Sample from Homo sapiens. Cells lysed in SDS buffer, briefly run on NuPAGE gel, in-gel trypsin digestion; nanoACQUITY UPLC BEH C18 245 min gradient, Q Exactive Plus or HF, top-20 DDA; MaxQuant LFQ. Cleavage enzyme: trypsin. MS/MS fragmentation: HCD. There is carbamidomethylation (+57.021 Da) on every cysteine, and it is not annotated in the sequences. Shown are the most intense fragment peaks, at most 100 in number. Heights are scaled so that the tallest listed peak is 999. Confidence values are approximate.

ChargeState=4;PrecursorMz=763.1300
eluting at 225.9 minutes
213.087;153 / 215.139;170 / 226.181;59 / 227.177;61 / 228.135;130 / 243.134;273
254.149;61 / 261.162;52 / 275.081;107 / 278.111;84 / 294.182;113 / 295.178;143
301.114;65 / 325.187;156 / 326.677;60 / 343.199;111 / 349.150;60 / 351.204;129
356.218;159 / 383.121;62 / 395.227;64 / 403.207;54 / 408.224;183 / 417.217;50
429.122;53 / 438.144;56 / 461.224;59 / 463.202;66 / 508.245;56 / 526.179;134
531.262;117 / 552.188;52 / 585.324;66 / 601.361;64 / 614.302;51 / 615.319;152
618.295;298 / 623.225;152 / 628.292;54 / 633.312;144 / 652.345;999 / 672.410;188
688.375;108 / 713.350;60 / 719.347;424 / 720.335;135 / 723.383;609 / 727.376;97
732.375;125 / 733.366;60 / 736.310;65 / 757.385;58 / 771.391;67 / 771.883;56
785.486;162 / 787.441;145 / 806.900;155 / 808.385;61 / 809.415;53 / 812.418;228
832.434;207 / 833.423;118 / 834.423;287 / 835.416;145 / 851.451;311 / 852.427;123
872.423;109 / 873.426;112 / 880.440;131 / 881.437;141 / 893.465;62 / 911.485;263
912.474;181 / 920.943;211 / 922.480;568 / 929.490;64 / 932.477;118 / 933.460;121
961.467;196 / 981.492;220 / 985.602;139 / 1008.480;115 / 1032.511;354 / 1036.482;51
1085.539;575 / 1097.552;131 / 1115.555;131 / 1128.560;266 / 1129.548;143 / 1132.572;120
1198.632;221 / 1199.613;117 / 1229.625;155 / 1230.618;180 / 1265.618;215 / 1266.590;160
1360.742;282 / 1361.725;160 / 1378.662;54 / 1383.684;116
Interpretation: LASALESGTVWINCYNALYAQAPFGGFK with an M+1 precursor
Conf.: 0.80
Alternatives: LASALESGTVWIN[Deamidated]CYNALYAQAPFGGFK (prob. 0.05)
Protein: Retinaldehyde dehydrogenase 3 (ALDH1A3, P47895)
Protein's organism: Homo sapiens
Observed mass: 3048.491 Da (M+1 peak)
Fragment ions (top candidate): 254.149 -> b3-H2O; 294.182 -> y2; 325.187 -> b4-H2O; 326.677 -> y6++; 343.199 -> b4; 349.150 -> internal YNA; 351.204 -> y3; 408.224 -> y4; 438.144 -> internal NCY; 552.188 -> internal NCYN; 585.324 -> b6; 652.345 -> y6; 723.383 -> y7; 812.418 -> b9-H2O; 834.423 -> y8-NH3; 851.451 -> y8; 911.485 -> b10-H2O; 922.480 -> y9; 929.490 -> b10; 1085.539 -> y10; 1097.552 -> b11-H2O; 1198.632 -> y11